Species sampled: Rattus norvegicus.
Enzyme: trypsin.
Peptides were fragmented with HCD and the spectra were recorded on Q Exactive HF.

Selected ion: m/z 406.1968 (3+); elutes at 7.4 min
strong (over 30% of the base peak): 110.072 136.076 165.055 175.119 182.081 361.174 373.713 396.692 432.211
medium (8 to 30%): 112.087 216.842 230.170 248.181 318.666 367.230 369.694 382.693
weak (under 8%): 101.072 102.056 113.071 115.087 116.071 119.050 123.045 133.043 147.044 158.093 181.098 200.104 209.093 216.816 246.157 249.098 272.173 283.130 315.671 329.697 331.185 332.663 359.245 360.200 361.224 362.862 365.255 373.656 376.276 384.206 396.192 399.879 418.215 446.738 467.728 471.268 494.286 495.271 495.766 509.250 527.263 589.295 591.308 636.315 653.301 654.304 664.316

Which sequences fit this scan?
[TMT6plex]-HC[Carbamidomethyl]HGAAATY
Assignment confidence: almost certain

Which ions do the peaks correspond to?
136.076 [imm(Y)]; 396.692 [b5(2+)]; 110.072 [imm(H)]; 432.211 [b6(2+)]; 182.081 [y1]; 361.174 [b4(2+)]; 230.170 [whole tag]; 367.230 [b1]; 332.663 [b3(2+)]; 467.728 [b7(2+)]; 527.263 [b2]; 283.130 [y2]; 664.316 [b3]; 509.250 [b2-H2O]; 200.104 [int(GAA)]; 133.043 [imm(C(cam))]

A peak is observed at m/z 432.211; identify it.
Peak m/z 432.211 -> b6(2+): the first 6 residues (HCHGAA), charge 2+.

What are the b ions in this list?
b1, b2, b3, b4, b5, b6 and b7.

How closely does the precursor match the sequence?
Since the calculated m/z is 406.1959, the error works out to +2.3 ppm.